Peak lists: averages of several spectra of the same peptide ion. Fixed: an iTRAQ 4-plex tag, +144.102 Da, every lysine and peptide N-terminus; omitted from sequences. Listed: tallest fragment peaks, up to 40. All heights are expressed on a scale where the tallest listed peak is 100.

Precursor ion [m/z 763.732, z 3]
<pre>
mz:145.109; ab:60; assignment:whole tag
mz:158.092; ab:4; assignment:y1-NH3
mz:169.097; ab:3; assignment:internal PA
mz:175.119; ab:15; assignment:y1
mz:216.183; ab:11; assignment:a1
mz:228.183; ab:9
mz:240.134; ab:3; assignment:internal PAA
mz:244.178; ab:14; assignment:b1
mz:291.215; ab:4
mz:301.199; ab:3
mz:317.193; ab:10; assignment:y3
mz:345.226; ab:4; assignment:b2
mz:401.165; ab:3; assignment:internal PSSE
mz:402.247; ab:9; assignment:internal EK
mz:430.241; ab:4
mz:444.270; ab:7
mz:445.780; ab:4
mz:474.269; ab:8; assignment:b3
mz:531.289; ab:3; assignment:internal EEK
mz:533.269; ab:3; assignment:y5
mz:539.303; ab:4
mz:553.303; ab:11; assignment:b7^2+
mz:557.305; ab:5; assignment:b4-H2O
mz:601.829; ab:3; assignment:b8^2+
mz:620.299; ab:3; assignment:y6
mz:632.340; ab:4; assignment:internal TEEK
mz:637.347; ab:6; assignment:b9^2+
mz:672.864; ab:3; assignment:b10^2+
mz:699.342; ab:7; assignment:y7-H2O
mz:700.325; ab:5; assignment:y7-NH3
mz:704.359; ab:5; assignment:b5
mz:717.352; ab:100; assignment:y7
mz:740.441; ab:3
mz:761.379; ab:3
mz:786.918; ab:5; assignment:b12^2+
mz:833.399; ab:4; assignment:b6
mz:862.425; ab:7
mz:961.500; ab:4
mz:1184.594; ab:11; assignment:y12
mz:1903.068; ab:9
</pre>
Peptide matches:
- VTETEEKPAALDPSSEAAR (99%)
Mods: only the fixed ones; Elemental formula: C91[13C]6H161N25[15N]2O36; Matched intensity: 84%; Source protein: Small ribosomal subunit protein cS22 (PSRP2, Q8VYM4); Position in protein: 58-76; Species: Arabidopsis thaliana; Residues whose order the peaks leave open: T4-E5, L11-D12, S15-E16

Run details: Source organism: Arabidopsis thaliana. Ions fragmented via HCD.